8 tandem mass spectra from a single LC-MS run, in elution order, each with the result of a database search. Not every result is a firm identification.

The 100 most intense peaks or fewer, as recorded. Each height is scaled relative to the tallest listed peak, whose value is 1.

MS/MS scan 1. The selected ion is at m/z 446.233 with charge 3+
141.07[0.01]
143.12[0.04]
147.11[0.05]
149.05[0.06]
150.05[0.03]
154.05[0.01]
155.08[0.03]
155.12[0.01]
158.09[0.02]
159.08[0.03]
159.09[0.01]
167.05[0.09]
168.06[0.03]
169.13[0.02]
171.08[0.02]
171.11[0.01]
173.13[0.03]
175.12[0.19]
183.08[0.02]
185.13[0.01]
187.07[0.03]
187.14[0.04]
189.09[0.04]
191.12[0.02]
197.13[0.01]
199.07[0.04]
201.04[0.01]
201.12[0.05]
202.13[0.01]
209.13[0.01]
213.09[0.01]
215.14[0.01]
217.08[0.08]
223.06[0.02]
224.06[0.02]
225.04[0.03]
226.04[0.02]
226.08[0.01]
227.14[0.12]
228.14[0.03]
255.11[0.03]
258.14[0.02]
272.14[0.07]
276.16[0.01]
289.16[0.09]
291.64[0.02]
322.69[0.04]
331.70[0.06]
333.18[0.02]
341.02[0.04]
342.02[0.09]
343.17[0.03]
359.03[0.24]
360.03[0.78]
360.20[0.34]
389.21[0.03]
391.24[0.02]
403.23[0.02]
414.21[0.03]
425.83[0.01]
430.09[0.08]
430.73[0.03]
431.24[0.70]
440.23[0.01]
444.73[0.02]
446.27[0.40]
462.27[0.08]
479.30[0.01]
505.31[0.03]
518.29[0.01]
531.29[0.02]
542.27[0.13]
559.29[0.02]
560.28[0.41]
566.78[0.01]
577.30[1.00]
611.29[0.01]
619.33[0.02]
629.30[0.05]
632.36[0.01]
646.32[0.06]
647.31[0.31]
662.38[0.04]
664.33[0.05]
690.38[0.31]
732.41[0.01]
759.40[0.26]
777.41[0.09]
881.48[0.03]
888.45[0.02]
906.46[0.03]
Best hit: SK(me2)FADLSEAANR, 85%; or other, 15%
Protein match: Vimentin (VIM, P08670); Order not fixed by the main ion series: S1-F3
Peak identities: 158.09 (y1-NH3), 159.08 (internal-AD-CO), 173.13 (internal-LS-CO), 175.12 (y1), 187.07 (internal-AD), 189.09 (internal-SE-CO), 199.07 (internal-SE-H2O), 201.12 (internal-LS), 202.13 (internal-LS M+1), 217.08 (internal-SE), 227.14 (b2-NH3), 228.14 (b2-NH3 M+1), 272.14 (y2-NH3), 289.16 (y2), 343.17 (y3-NH3), 360.20 (y3), 389.21 (b7++), 391.24 (b3), 414.21 (y4-NH3), 431.24 (y4), 440.23 (p-H2O+++), 462.27 (b4), 542.27 (y5-H2O), 559.29 (b5-H2O), 560.28 (y5), 577.30 (b5), 629.30 (y6-H2O), 647.31 (y6), 690.38 (b6), 759.40 (b7-H2O), 777.41 (b7), 888.45 (b8-H2O), 906.46 (b8)

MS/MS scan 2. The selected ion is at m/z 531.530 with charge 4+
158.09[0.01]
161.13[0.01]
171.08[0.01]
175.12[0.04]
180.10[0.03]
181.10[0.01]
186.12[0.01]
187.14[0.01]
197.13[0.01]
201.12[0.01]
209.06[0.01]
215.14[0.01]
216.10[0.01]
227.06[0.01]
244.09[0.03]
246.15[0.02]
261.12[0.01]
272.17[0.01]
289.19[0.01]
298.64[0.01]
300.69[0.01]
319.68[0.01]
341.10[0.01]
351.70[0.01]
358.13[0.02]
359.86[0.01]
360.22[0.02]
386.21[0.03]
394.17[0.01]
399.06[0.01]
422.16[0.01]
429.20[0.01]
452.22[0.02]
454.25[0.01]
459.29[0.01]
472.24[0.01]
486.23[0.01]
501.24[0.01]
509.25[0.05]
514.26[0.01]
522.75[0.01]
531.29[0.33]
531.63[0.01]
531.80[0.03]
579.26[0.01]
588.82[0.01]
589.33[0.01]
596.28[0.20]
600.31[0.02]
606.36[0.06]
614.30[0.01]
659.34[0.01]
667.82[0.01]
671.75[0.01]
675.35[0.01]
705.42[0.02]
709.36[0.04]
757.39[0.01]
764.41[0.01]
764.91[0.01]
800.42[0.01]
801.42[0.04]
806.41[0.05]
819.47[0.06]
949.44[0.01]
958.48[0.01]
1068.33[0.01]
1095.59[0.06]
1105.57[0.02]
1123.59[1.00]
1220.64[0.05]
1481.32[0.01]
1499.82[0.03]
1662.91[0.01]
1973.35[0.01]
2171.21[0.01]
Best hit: REEAP(ox)SLRPAPPPISGGGYR, 20%; or REEAPSLRP(ox)APPPISGGGYR, 20%; or other, 60%
The fragments leave the site open.
Peak identities for the first candidate: 158.09 (y1-NH3), 175.12 (y1), 201.12 (internal-SL), 298.64 (y6++), 452.22 (y4), 486.23 (b4), 509.25 (y5), 579.26 (y6-NH3), 596.28 (y6), 709.36 (y7), 806.41 (y8), 1095.59 (a10), 1105.57 (b10-H2O), 1123.59 (b10), 1220.64 (b11)

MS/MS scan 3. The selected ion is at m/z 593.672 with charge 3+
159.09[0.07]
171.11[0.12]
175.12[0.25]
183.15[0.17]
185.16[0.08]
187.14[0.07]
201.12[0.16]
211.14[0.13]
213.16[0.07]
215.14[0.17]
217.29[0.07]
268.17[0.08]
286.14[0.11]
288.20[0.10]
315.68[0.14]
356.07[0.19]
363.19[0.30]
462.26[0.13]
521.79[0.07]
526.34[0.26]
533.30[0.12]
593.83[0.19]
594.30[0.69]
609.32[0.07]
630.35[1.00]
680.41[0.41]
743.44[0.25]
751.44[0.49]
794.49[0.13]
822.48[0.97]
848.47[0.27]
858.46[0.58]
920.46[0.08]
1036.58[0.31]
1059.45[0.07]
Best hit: K(me)GVNLPGAAVDLPAVSEK, 80%; or other, 20%
Peak identities: 171.11 (internal-AV), 183.15 (internal-LP-CO), 211.14 (internal-LP), 268.17 (internal-LPG), 286.14 (internal-AVD), 315.68 (y6++), 363.19 (y3), 462.26 (y4), 526.34 (b5), 533.30 (y5), 630.35 (y6), 680.41 (b7), 743.44 (y7), 751.44 (b8), 794.49 (a9), 822.48 (b9), 858.46 (y8), 1036.58 (b11)

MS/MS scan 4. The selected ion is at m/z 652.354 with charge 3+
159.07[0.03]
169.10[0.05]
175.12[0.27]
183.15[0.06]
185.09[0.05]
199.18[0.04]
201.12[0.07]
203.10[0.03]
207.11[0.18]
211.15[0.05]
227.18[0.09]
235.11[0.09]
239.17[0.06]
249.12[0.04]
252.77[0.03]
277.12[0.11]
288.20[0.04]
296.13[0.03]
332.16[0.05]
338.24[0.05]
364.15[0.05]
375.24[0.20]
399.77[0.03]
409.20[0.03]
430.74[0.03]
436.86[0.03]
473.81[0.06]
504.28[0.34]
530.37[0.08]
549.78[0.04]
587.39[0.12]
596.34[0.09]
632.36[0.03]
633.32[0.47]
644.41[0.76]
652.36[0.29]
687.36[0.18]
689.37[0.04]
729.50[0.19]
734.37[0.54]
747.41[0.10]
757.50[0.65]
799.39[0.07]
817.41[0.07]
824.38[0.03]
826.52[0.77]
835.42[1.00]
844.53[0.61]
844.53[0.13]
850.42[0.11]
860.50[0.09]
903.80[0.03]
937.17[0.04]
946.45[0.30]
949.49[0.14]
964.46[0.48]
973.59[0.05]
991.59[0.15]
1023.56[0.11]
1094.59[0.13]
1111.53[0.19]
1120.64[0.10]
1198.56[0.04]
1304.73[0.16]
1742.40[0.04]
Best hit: K(me2)LFIGGLSFETTEESLR, 85%; or other, 15%
Protein match: Heterogeneous nuclear ribonucleoproteins A2/B1 (HNRNPA2B1, P22626); Order not fixed by the main ion series: K1-I4
Peak identities: 175.12 (y1), 185.09 (internal-TT-H2O), 201.12 (internal-LS), 203.10 (internal-TT), 207.11 (internal-SF-CO), 235.11 (internal-SF), 249.12 (internal-FE-CO), 277.12 (internal-FE), 288.20 (y2), 364.15 (internal-SFE), 375.24 (y3), 409.20 (y7-H2O++), 504.28 (y4), 530.37 (b4), 587.39 (b5), 633.32 (y5), 644.41 (b6), 652.36 (p+++), 729.50 (a7), 734.37 (y6), 757.50 (b7), 817.41 (y7-H2O), 826.52 (b8-H2O), 835.42 (y7), 844.53 (b8), 946.45 (y8-H2O), 964.46 (y8), 973.59 (b9-H2O), 991.59 (b9), 1111.53 (y9), 1120.64 (b10), 1198.56 (y10), 1304.73 (b12-H2O)

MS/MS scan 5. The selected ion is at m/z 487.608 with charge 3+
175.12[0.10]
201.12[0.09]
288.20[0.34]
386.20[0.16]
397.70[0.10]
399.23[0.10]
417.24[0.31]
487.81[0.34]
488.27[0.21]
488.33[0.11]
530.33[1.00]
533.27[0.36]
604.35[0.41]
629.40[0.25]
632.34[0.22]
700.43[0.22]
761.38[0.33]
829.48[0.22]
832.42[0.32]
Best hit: GGK(me)EFVEAVLELR, 70%; or GGKE(me)FVEAVLELR, 15%; or other, 15%
The fragments leave the site open.
Protein match: Core histone macro-H2A.1 (MACROH2A1, O75367)
Peak identities for the first candidate: 175.12 (y1), 288.20 (y2), 386.20 (b4), 399.23 (y3-H2O), 417.24 (y3), 530.33 (y4), 533.27 (b5), 604.35 (a6), 629.40 (y5), 632.34 (b6), 700.43 (y6), 761.38 (b7), 829.48 (y7), 832.42 (b8)

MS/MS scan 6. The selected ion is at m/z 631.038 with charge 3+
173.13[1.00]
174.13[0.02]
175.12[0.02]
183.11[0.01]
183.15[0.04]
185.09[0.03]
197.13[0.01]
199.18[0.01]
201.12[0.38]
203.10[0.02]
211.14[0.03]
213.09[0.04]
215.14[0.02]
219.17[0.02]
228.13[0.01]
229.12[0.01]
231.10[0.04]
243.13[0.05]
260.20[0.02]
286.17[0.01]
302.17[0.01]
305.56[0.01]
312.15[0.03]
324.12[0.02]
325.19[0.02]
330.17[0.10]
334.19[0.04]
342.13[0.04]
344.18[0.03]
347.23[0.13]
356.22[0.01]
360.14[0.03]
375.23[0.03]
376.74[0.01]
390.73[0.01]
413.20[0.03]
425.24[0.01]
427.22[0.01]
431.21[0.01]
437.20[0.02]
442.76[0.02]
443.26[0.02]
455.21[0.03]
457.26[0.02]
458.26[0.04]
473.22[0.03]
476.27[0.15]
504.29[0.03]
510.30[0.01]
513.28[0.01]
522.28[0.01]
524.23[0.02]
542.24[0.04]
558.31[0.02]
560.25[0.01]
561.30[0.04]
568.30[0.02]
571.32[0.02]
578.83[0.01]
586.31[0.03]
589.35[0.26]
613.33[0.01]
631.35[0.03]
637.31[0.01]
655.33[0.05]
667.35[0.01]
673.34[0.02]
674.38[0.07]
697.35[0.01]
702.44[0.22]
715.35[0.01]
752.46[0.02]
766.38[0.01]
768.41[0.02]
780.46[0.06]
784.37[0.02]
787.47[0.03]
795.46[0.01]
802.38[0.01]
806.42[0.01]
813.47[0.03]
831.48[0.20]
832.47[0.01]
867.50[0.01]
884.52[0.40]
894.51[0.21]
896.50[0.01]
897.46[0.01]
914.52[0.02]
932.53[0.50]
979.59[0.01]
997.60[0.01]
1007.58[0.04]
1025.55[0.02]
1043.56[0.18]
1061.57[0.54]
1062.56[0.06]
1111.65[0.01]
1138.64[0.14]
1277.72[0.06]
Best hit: K(me)E(me)GGLGPLNIPLLADVTR, 80%; or other, 20%
Peak identities: 175.12 (y1), 286.17 (b2), 325.19 (b3-H2O), 334.19 (b7++), 375.23 (y3), 390.73 (b8++), 442.76 (y8++), 504.29 (b10++), 561.30 (y5), 674.38 (y6), 780.46 (b8), 787.47 (y7), 867.50 (y8-NH3), 884.52 (y8), 894.51 (b9), 979.59 (y9-H2O), 997.60 (y9), 1007.58 (b10), 1111.65 (y10)

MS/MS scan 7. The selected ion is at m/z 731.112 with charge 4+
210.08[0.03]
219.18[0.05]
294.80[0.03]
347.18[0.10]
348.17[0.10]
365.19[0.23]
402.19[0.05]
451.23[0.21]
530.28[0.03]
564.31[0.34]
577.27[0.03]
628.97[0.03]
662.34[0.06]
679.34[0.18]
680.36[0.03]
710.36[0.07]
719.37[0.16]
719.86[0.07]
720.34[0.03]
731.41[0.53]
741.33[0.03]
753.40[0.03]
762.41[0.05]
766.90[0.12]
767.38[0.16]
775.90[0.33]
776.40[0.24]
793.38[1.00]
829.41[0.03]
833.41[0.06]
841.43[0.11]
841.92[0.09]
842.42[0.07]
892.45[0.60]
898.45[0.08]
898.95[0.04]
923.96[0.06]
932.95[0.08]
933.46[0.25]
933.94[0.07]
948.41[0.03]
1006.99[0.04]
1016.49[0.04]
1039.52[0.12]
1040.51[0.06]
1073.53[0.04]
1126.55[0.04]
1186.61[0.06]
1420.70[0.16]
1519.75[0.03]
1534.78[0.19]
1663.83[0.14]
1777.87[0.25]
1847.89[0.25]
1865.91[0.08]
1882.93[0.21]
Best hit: QVHPDTGISSK(me2)AMGIMNSFVNDIFER, 35%; or other, 65%
Peak identities: 347.18 (b3-H2O), 348.17 (b3-NH3), 365.19 (b3), 451.23 (y3), 564.31 (y4), 577.27 (b5), 679.34 (y5), 710.36 (b20+++), 719.37 (b14++), 766.90 (b15-H2O++), 767.38 (b15-NH3++), 775.90 (b15++), 776.40 (b15++ M+1), 793.38 (y6), 841.43 (b16++), 892.45 (y7), 898.45 (b17++), 898.95 (b17++ M+1), 932.95 (b18-H2O++), 933.46 (b18-NH3++), 1006.99 (b19-NH3++), 1039.52 (y8), 1126.55 (y9), 1420.70 (b14-NH3), 1663.83 (b16-H2O), 1777.87 (b17-H2O), 1865.91 (b18-NH3), 1882.93 (b18)

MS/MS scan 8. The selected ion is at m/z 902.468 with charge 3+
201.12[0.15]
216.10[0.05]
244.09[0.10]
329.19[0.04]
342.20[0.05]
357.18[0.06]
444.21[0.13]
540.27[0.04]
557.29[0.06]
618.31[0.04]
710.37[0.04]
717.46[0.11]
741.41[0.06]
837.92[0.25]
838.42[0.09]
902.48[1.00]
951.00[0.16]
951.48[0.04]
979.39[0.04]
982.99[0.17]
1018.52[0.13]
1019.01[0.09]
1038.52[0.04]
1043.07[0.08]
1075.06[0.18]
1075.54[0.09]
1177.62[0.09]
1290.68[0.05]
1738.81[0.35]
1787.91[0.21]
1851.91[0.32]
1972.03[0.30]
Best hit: SLQDIIAILGM(ox)DELSEEDK(me)LTVSR, 80%; or other, 20%
Peak identities: 201.12 (b2), 216.10 (internal-QD-CO), 244.09 (internal-QD), 329.19 (b3), 342.20 (internal-DII), 357.18 (internal-LQD), 444.21 (b4), 540.27 (b5-NH3), 557.29 (b5), 710.37 (y12++), 717.46 (y6), 741.41 (b7), 951.00 (y17-CH4SO++), 982.99 (y17++), 1018.52 (y18++), 1075.06 (y19++), 1177.62 (y10), 1290.68 (y11), 1738.81 (y15), 1787.91 (y16-CH4SO), 1851.91 (y16), 1972.03 (y18-CH4SO)

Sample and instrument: Taxonomy: Homo sapiens. The proteins underwent trypsin digestion. Instrument used: Q Exactive.